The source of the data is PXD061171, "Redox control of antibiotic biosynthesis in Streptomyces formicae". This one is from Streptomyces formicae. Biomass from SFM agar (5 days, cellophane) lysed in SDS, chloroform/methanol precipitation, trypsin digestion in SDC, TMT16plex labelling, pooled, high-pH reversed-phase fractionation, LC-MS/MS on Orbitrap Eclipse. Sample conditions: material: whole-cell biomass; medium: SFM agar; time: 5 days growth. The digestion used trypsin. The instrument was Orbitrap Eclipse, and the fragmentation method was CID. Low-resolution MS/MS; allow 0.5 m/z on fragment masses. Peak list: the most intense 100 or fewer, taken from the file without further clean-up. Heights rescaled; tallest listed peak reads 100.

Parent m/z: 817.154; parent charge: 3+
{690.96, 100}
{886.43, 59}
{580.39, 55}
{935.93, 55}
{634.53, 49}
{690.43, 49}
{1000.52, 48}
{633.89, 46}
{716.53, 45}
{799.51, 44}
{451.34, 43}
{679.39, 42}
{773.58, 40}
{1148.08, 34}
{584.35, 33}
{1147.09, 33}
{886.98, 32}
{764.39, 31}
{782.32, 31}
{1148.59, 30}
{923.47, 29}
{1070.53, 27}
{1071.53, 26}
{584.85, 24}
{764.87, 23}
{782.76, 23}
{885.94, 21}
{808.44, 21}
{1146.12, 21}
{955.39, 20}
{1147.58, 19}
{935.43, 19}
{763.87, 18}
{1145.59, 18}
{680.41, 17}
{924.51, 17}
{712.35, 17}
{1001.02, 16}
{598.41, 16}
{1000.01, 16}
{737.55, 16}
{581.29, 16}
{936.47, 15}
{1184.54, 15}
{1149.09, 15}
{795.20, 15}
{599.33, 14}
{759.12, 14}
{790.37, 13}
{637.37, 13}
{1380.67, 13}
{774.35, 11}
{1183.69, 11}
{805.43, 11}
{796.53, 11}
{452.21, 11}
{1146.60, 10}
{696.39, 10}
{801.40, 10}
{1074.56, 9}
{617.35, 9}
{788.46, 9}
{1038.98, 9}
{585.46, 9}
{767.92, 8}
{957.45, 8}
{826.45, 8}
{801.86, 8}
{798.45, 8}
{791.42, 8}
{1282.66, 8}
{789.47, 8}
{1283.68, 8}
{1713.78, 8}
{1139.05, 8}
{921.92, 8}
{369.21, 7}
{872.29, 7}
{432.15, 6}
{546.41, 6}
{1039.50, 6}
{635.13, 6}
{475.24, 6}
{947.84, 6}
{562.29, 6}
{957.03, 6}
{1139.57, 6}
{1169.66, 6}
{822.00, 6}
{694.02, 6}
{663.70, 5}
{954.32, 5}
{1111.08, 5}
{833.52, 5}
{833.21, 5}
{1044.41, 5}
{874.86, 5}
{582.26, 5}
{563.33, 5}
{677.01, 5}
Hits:
* [TMTpro]-K[TMTpro]PFSVVLFDEVEK[TMTpro]: 0.99
PTMs: a TMTpro tag on the N-terminus, a TMTpro tag on K1 and a TMTpro tag on K13; Molecular formula: C97[13C]21H188N18[15N]6O30; Monoisotopic mass: 2448.4450 Da; Cleavages seen: 9 of 12; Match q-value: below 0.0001; Observed mass: 2448.440 Da; Order not fixed by the main ion series: P2-V5
Fragment assignments:
451.34  y1
580.39  y2
679.39  y3
808.44  y4
923.47  y5
1070.53  y6
1183.69  y7
1282.66  y8
737.55  b1
369.21  b1++
584.35  b5++
633.89  b6++
690.43  b7++
764.39  b8++
886.43  b10++
935.93  b11++
1000.52  b12++
562.29  y2-H2O
790.37  y4-H2O
452.21  y1 M+1
581.29  y2 M+1
680.41  y3 M+1
924.51  y5 M+1
1283.68  y8 M+1